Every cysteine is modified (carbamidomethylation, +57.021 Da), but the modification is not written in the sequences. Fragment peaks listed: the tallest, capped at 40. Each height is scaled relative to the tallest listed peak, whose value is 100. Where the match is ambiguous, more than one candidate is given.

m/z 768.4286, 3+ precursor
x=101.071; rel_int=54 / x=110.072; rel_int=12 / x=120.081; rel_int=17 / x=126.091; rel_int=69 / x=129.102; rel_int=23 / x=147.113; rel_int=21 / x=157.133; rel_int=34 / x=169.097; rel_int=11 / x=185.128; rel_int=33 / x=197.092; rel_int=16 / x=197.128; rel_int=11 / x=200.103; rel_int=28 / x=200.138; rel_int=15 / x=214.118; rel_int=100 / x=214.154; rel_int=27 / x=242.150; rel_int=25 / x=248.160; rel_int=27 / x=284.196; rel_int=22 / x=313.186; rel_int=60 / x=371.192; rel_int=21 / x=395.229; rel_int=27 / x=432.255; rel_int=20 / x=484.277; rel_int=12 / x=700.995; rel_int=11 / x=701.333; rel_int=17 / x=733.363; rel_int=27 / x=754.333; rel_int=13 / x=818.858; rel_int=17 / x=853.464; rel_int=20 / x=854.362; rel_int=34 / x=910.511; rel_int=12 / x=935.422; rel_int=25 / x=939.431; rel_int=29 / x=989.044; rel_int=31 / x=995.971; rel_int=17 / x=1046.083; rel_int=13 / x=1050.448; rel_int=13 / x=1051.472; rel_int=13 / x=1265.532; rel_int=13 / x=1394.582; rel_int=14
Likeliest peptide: VNIGTIGHIDHGK(+42.01)TTLTAAITK - 60%; else none of these - 40%
Observed mass: 2302.264 Da
Interpreted peaks: 110.072 = imm(H) | 126.091 = imm(K(ac)-NH3) | 129.102 = y1-H2O | 147.113 = y1 | 197.092 = b2-NH3 | 214.118 = b2 | 248.160 = y2 | 853.464 = y16^2 | 989.044 = y19^2

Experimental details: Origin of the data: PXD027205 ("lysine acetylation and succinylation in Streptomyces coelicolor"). Sample: Streptomyces coelicolor. Experimental condition: strain: M145; material: mycelium cells; medium: TSB with 50 mM glucose; time: log phase, 2 days. Protein digestion was performed with trypsin. Fragmentation: HCD; instrument: Q Exactive HF-X.